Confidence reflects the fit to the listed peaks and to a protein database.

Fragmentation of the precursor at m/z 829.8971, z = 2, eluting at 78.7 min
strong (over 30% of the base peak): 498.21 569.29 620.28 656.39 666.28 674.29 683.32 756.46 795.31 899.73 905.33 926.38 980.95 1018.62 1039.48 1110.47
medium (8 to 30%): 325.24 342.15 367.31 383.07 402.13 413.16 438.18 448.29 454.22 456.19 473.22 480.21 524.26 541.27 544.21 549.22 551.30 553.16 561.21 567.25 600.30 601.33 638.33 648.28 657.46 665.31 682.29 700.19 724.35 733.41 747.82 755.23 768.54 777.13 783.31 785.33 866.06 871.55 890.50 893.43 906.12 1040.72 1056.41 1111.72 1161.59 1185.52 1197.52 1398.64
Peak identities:
| m/z | ion |
|---|---|
| 1039.48 | b10 |
| 1110.47 | b11 |
| 620.28 | y6 |
| 926.38 | b9 |
| 498.21 | b5 |
| 733.41 | y7 |
| 480.21 | b5-H2O |
| 1197.52 | b12 |
| 549.22 | y5 |
| 1161.59 | y11 |
| 1398.64 | b14 |
| 724.35 | b7-NH3 |
Proposed peptide: VTPAEDQNALASSNIE - probable
Molecular formula: C68H111N19O29; Theoretical neutral mass: 1657.7795 Da; Bond coverage: 6 of 15; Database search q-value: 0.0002; Protein: Probable coatomer subunit gamma (sec21, P87140); Species: Schizosaccharomyces pombe; Neutral mass: 1657.780 Da

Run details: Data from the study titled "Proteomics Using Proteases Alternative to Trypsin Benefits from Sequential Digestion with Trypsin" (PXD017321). The sample was sourced from Schizosaccharomyces pombe OY26. Recorded for this sample: strain: oy26; material: whole cell lysate; extract: in-gel digest with GluC. Cleaved with Glu-C. MS instrument: LTQ Orbitrap Elite | fragmentation: CID. The fragment scans are low resolution (about ±0.5 m/z).